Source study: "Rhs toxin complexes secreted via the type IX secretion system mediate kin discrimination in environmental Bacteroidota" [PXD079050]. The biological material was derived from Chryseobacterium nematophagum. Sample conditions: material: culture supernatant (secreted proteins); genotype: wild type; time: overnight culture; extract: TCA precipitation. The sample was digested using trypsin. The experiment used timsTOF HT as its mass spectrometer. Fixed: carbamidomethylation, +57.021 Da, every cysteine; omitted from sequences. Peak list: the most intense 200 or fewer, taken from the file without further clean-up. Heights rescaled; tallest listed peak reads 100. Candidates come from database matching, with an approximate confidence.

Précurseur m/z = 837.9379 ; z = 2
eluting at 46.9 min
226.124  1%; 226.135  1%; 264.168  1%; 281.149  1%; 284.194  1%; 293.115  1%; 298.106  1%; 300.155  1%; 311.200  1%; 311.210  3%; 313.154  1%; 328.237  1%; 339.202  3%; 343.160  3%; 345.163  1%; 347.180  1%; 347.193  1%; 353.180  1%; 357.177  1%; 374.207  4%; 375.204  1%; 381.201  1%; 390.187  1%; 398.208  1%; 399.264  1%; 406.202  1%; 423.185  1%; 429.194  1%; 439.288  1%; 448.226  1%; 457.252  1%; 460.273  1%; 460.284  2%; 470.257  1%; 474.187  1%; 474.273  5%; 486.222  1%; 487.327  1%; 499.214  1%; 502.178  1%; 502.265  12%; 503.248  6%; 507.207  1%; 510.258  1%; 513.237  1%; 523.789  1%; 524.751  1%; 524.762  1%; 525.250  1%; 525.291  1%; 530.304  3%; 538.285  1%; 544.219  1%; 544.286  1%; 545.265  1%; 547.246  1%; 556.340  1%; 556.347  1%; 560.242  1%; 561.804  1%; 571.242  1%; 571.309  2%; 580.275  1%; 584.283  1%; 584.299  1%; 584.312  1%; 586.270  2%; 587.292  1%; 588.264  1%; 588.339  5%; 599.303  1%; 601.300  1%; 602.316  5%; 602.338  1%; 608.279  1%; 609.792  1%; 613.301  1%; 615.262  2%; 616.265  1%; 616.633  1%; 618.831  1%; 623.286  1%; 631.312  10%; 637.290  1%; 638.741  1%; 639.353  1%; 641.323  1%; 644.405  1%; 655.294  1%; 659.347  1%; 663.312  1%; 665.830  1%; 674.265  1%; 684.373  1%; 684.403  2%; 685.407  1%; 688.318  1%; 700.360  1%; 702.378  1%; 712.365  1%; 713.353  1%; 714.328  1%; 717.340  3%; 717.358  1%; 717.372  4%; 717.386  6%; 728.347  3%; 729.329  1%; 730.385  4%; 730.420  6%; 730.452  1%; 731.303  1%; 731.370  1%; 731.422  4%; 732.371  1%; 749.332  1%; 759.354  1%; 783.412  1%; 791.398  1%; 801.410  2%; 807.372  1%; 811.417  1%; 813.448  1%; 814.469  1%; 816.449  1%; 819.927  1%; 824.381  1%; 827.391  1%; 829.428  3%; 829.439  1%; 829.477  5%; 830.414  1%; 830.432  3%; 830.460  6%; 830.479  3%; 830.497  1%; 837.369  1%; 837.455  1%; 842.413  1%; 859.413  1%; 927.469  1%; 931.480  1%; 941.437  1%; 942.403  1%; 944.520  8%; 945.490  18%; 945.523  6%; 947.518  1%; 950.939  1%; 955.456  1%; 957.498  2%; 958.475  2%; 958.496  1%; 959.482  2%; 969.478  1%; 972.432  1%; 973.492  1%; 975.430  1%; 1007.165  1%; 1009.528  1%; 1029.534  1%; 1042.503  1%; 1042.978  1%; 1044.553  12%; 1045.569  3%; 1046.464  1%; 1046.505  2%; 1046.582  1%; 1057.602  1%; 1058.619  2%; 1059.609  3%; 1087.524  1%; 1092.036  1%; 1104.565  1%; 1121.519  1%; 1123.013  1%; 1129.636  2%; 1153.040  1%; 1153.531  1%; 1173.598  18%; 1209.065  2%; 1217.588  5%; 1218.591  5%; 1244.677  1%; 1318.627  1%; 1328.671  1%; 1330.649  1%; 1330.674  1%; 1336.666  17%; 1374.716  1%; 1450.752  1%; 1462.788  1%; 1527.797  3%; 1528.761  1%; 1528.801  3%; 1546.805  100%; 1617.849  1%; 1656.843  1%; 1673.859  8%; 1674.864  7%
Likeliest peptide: GAPLYEVDIEQLQ[Deamidated]AK (95%)
Modified residues: deamidation on Q13 | Molecular formula: C75H119N17O26 | Calculated monoisotopic mass: 1673.8512 Da | Mass error: +6.0 ppm | Matched intensity: 58% | Backbone bonds with an ion: 12 of 14 | Protein: T9SS C-terminal target domain-containing protein (D1632_00030, A0A3M7LGI3) | Location: 258-272 | Taxon: Chryseobacterium nematophagum | Precursor neutral mass: 1673.861 Da
Ions assigned: [(293.12, "int(YE)"), (311.21, "a(4)"), (339.20, "b(4)"), (347.19, "y(3)"), (374.21, "int(PLY)"), (460.27, "y(4)"), (474.27, "a(5)"), (486.22, "int(DIEQ)"), (502.27, "b(5)"), (503.25, "int(PLYE)"), (507.21, "int(YEVD)"), (571.31, "y(5)-NH3"), (587.29, "y(10)++"), (588.34, "y(5)"), (602.32, "int(PLYEV)"), (613.30, "b(6)-H2O"), (631.31, "b(6)"), (700.36, "y(6)-NH3"), (702.38, "a(7)"), (712.37, "b(7)-H2O"), (717.34, "int(PLYEVD)"), (717.37, "y(6)"), (730.39, "b(7)"), (813.45, "y(7)-NH3"), (827.39, "b(8)-H2O"), (829.43, "prec-NH3++"), (830.46, "y(7)"), (927.47, "y(8)-H2O"), (945.49, "y(8)"), (958.48, "b(9)"), (959.48, "b(9) isotope"), (1044.55, "y(9)"), (1087.52, "b(10)"), (1173.60, "y(10)"), (1318.63, "y(11)-H2O"), (1328.67, "b(12)"), (1336.67, "y(11)"), (1528.76, "b(14)"), (1546.81, "y(13)"), (1617.85, "y(14)"), (1674.86, "prec")]